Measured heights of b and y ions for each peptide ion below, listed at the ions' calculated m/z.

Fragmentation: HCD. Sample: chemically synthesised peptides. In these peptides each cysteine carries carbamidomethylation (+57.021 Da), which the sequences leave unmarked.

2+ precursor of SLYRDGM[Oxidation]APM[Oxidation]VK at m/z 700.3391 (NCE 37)
<pre>
pico 910.409 intens. 100 b8
pico 147.113 intens. 87 y1
pico 246.181 intens. 57 y2
pico 490.269 intens. 27 y4
pico 839.372 intens. 26 b7
pico 635.315 intens. 24 b5
pico 201.123 intens. 20 b2
pico 420.189 intens. 13 b7²⁺
pico 520.288 intens. 12 b4
pico 692.336 intens. 12 b6
pico 455.708 intens. 12 b8²⁺
pico 504.234 intens. 10 b9²⁺
pico 561.307 intens. 7 y5
pico 393.217 intens. 6 y3
pico 1154.497 intens. 5 b10
</pre>

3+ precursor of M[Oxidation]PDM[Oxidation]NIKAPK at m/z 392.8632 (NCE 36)
<pre>
pico 244.166 intens. 100 y2
pico 315.203 intens. 41 y3
pico 147.113 intens. 31 y1
pico 443.298 intens. 27 y4
pico 556.382 intens. 7 y5
pico 670.425 intens. 6 y6
pico 409.234 intens. 5 y7²⁺
pico 360.122 intens. 5 b3
pico 932.487 intens. 3 y8
pico 335.716 intens. 2 y6²⁺
pico 278.694 intens. 2 y5²⁺
pico 466.747 intens. 2 y8²⁺
pico 222.152 intens. 2 y4²⁺
pico 817.460 intens. 2 y7
pico 245.095 intens. 2 b2
</pre>

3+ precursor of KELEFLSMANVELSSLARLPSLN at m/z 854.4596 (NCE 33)
<pre>
pico 133.061 intens. 100 y1
pico 770.452 intens. 96 y7
pico 970.568 intens. 92 y9
pico 1057.600 intens. 89 y10
pico 430.230 intens. 75 y4
pico 760.424 intens. 51 b6
pico 631.826 intens. 40 b11²⁺
pico 883.536 intens. 37 y8
pico 1163.577 intens. 35 b10
pico 978.496 intens. 29 b8
pico 1049.534 intens. 28 b9
pico 246.145 intens. 27 y2
pico 699.415 intens. 25 y6
pico 647.340 intens. 23 b5
pico 1170.684 intens. 23 y11
pico 543.314 intens. 23 y5
pico 500.271 intens. 22 b4
pico 847.456 intens. 22 b7
pico 1010.033 intens. 19 b18²⁺
pico 371.229 intens. 19 b3
pico 1066.575 intens. 18 b19²⁺
pico 582.292 intens. 18 b10²⁺
pico 258.145 intens. 12 b2
pico 525.270 intens. 12 b9²⁺
pico 752.889 intens. 9 b13²⁺
</pre>

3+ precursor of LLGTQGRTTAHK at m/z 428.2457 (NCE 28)
<pre>
pico 528.781 intens. 100 y10²⁺
pico 585.323 intens. 40 y11²⁺
pico 227.175 intens. 8 b2
pico 147.113 intens. 5 y1
pico 449.746 intens. 4 y8²⁺
pico 500.270 intens. 3 y9²⁺
pico 284.172 intens. 2 y2
</pre>

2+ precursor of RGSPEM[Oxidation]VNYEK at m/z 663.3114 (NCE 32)
<pre>
pico 147.113 intens. 100 y1
pico 887.404 intens. 85 b8
pico 674.293 intens. 61 b6
pico 1179.510 intens. 52 b10
pico 276.155 intens. 52 y2
pico 439.219 intens. 48 y3
pico 773.361 intens. 48 b7
pico 527.257 intens. 46 b5
pico 525.737 intens. 40 b9²⁺
pico 1050.467 intens. 37 b9
pico 337.650 intens. 36 b6²⁺
pico 553.262 intens. 30 y4
pico 444.206 intens. 20 b8²⁺
pico 387.184 intens. 19 b7²⁺
pico 301.162 intens. 16 b3
pico 652.330 intens. 9 y5
pico 799.365 intens. 6 y6
pico 590.259 intens. 5 b10²⁺
pico 1025.461 intens. 5 y8
pico 1169.514 intens. 4 y10
pico 398.215 intens. 4 b4
pico 1112.493 intens. 2 y9
</pre>